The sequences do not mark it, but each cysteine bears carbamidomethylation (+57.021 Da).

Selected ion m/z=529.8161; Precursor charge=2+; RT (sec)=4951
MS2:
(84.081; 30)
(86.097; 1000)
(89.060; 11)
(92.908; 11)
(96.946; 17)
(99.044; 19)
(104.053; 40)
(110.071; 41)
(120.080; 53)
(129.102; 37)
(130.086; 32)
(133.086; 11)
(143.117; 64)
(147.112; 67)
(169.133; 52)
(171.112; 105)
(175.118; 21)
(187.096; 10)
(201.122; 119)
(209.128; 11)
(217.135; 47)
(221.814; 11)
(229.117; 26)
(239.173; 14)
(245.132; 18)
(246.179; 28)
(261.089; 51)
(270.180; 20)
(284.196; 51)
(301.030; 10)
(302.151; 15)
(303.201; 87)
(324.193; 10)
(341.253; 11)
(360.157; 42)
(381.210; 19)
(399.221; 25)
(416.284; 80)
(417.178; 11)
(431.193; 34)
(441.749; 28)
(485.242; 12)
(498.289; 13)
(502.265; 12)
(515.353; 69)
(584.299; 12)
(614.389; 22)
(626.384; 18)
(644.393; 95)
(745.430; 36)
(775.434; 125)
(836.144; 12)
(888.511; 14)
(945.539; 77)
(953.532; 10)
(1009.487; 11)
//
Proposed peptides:
1. LGLMEVLGVK | 0.99
Elemental formula: C48H87N11O13S
Mass error: -2.7 ppm
Matched intensity: 83%
Backbone bonds with an ion: 9 of 9
Protein: DUF3209 domain-containing protein (NITMOv2_1591, A0A0K2GAP3)
Residues: 11-20
Organism: Nitrospira moscoviensis
Residues whose order the peaks leave open: none
Fragment annotation: 84.081 is imm. K-NH3, 86.097 is imm. L/I, 104.053 is imm. M, 129.102 is y1-H2O, 130.086 is y1-NH3, 143.117 is a2, 147.112 is y1, 171.112 is b2, 201.122 is internal EV-CO, 217.135 is internal LM-CO, 229.117 is internal EV, 245.132 is internal LM, 246.179 is y2, 261.089 is internal ME, 270.180 is internal VLG, 284.196 is b3, 302.151 is internal GLM, 303.201 is y3, 360.157 is internal MEV, 399.221 is internal EVLG, 416.284 is y4, 431.193 is internal GLME, 515.353 is y5, 626.384 is y6-H2O, 644.393 is y6, 775.434 is y7, 888.511 is y8, 945.539 is y9

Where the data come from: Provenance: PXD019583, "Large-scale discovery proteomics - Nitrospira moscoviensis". The biological source of the sample is Nitrospira moscoviensis. Deep discovery proteomics of the nitrite-oxidizing bacterium Nitrospira moscoviensis grown on nitrite in a membrane bioreactor, to confirm expression of a genome-scale metabolic model. A soluble/whole-cell protein digest was split into 8 high pH reversed-phase fractions, and a membrane protein fraction was digested with five protease schemes; each was injected in duplicate. Conditions of this sample: run type: fraction series; strain: M-1; genome: NZ_CP011801.1; material: cells; medium: NOB mineral salts medium with nitrite; setting: membrane bioreactor, steady state; extract: soluble protein fraction, high pH reversed-phase fractionated; fraction: high pH fraction 7. Protein cleavage by trypsin. What were the spectra measured on? Q Exactive.